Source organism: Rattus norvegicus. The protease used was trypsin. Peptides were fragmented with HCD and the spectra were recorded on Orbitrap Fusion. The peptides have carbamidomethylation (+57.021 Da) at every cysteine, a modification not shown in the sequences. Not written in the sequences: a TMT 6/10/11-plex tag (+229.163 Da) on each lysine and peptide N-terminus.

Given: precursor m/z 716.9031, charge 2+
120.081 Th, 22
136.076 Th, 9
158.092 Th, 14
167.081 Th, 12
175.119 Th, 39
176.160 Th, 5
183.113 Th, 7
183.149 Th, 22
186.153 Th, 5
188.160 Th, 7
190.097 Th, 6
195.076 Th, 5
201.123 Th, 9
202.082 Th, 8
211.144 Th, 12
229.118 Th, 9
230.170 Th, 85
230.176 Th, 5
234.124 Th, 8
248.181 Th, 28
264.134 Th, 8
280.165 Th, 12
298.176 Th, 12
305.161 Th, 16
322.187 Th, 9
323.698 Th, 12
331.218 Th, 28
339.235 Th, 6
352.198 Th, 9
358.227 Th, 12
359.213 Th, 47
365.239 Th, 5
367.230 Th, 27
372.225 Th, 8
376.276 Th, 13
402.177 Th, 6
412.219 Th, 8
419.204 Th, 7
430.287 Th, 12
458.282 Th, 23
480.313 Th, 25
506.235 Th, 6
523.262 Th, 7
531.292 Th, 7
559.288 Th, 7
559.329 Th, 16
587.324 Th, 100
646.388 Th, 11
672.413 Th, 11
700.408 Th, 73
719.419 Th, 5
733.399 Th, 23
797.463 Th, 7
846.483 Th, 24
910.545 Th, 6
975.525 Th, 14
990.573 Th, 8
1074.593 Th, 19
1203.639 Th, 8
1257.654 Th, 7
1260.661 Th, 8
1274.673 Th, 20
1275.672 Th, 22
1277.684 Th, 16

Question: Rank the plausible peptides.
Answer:
- EVELPLSNFR: confident, 99%

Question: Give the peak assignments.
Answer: 587.324 -> b3, 230.170 -> cleaved tag, 700.408 -> b4, 359.213 -> b1, 175.119 -> y1, 331.218 -> a1, 846.483 -> y7, 458.282 -> b2, 733.399 -> y6, 120.081 -> F immonium, 183.149 -> int. LP-28, 1074.593 -> y9, 559.329 -> a3, 305.161 -> y2-17, 158.092 -> y1-17, 975.525 -> y8, 430.287 -> a2, 211.144 -> int. LP, 280.165 -> int. PLS-18, 298.176 -> int. PLS, 672.413 -> a4, 322.187 -> y2, 229.118 -> int. VE, 201.123 -> int. LS, 412.219 -> int. PLSN, 202.082 -> int. SN, 419.204 -> y3-17, 183.113 -> int. LS-18, 559.288 -> int. PLSNF, 797.463 -> b5, 523.262 -> y4, 506.235 -> y4-17, 910.545 -> b6

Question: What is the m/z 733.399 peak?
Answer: The signal at m/z 733.399 corresponds to y6, namely the last 6 residues (PLSNFR), charge 1+.

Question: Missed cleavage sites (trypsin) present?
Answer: There are none.